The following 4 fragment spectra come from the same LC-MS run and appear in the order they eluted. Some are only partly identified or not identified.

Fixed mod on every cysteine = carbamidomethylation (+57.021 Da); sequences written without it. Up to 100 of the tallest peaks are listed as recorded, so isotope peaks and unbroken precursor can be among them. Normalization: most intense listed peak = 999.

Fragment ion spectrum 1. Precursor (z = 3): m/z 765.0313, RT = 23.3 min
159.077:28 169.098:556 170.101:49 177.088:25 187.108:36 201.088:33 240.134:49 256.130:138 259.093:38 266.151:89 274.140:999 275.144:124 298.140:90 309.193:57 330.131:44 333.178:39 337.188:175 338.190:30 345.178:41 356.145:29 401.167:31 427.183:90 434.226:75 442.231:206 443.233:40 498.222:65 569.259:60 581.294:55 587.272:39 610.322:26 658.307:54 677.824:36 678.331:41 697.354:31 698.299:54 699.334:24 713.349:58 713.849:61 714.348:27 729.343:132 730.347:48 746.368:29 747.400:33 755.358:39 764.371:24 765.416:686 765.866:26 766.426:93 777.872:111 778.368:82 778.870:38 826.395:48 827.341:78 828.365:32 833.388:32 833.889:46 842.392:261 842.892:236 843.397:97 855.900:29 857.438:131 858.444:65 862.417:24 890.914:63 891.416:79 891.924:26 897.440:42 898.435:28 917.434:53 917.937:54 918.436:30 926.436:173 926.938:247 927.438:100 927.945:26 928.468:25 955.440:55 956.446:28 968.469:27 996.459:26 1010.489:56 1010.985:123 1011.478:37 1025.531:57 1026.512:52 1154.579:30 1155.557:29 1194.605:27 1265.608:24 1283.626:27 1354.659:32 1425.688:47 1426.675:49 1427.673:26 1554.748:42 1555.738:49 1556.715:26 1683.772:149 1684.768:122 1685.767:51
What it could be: not identified

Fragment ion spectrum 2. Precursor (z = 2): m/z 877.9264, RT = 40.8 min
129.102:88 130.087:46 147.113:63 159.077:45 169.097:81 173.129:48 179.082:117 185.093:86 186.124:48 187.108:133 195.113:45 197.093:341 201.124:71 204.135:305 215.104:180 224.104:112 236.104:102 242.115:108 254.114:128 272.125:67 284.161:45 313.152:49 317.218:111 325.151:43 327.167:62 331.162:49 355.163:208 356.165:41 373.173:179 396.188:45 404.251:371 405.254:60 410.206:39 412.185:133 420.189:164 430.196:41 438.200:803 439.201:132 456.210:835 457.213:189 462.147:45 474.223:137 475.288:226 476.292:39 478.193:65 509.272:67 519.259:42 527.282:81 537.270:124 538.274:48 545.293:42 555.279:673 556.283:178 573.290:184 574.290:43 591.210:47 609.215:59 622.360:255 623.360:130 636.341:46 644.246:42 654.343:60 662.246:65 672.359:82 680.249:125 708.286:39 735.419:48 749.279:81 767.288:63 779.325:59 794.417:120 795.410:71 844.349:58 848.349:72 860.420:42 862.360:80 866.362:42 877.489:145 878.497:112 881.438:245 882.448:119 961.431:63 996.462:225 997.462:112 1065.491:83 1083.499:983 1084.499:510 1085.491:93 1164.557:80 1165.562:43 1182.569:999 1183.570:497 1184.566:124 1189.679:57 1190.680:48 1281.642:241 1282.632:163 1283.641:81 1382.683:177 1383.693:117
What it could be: none found

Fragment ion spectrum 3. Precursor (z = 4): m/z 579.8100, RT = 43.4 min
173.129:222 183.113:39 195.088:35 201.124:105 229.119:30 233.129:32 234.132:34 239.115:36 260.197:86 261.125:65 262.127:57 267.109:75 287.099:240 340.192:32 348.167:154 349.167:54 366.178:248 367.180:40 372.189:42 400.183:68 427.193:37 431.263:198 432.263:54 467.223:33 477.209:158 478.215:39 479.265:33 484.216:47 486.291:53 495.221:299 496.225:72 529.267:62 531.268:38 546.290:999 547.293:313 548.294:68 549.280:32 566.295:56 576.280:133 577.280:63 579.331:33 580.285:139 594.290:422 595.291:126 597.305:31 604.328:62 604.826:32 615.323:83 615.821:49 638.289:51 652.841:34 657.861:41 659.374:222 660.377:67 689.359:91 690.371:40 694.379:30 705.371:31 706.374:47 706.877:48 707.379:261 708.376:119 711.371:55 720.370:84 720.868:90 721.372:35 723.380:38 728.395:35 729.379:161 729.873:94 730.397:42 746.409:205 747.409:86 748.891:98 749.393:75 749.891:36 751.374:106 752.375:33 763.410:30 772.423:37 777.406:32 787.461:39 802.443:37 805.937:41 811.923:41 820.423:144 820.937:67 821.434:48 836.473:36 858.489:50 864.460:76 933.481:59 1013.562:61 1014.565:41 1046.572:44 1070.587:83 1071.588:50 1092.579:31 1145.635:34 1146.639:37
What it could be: unassigned

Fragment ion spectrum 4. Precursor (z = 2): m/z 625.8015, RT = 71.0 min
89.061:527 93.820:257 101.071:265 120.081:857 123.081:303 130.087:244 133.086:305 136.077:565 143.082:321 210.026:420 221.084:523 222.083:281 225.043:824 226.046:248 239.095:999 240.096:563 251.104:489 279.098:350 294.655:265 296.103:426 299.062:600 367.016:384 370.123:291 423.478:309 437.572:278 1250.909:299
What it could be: none found

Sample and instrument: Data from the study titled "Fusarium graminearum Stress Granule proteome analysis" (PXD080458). Organism of origin: Fusarium graminearum. The study characterises heat shock-induced stress granule-like structures in the wheat pathogen Fusarium graminearum, using purification followed by RNA-seq and proteomics. Proteins in the stress granule-enriched fraction were compared with whole-cell lysate under heat shock to find putative stress granule components, such as the mRNA export factor FgYra1. Stress granule-enriched fraction separated by SDS-PAGE; bands excised and trypsin digested; EASY-nLC-1000 with PepMap C18, 90 min gradient; Q Exactive, positive mode, data-dependent top-10 HCD. The sample: extract: stress granule-enriched fraction. The peptides come from proteins digested with trypsin. For these measurements the instrument was Q Exactive.